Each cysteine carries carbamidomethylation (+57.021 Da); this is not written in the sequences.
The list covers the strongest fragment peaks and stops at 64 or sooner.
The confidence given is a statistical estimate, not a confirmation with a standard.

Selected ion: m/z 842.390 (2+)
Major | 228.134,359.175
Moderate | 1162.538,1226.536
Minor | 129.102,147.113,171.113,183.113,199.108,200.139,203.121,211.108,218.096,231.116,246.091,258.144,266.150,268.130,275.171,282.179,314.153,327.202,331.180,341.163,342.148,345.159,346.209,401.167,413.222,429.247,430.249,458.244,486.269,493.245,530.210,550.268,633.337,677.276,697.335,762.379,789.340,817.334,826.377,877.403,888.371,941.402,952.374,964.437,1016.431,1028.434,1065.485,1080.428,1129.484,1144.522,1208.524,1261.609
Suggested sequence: LNMVPTSDEFGM[Oxidation]AQK (prob. 99%)
Formula: C71H114N18O25S2 | Theoretical neutral mass: 1682.7644 Da | Bond coverage: 13 of 14 | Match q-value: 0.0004 | Taxon: Spodoptera frugiperda | Precursor neutral mass: 1682.765 Da | Order not fixed by the main ion series: L1-N2
Ion assignments: 129.10 -> y1-H2O | 147.11 -> y1 | 171.11 -> PT-CO internal | 199.11 -> PT internal | 200.14 -> a2 | 203.12 -> MV-CO internal | 211.11 -> b2-NH3 | 218.10 -> NM-CO internal | 228.13 -> b2 | 231.12 -> MV internal | 246.09 -> NM internal | 258.14 -> y2-NH3 | 275.17 -> y2 | 331.18 -> a3 | 341.16 -> b3-H2O | 342.15 -> b3-NH3 | 345.16 -> NMV internal | 346.21 -> y3 | 359.18 -> b3 | 401.17 -> PTSD internal | 429.25 -> y4-CH4SO | 430.25 -> a4 | 458.24 -> b4 | 486.27 -> y5-CH4SO | 493.25 -> y4 | 530.21 -> PTSDE internal | 550.27 -> y5 | 633.34 -> y6-CH4SO | 677.28 -> PTSDEF internal | 697.34 -> y6 | 762.38 -> y7-CH4SO | 826.38 -> y7 | 877.40 -> y8-CH4SO | 941.40 -> y8 | 964.44 -> y9-CH4SO | 1028.43 -> y9 | 1065.49 -> y10-CH4SO | 1129.48 -> y10 | 1162.54 -> y11-CH4SO | 1208.52 -> y11-H2O | 1226.54 -> y11 | 1261.61 -> y12-CH4SO

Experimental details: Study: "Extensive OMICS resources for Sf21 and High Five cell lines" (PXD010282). Species listed for the study: Spodoptera frugiperda and Trichoplusia ni. Sample conditions: strain: Sf21; material: cells; extract: tryptic peptides, high pH reversed-phase prefractionated; method: MaxQuant Andromeda peak list, HCD FTMS. Protein digestion was performed with trypsin. Charge deconvolution was applied to those fragments whose charge was readable.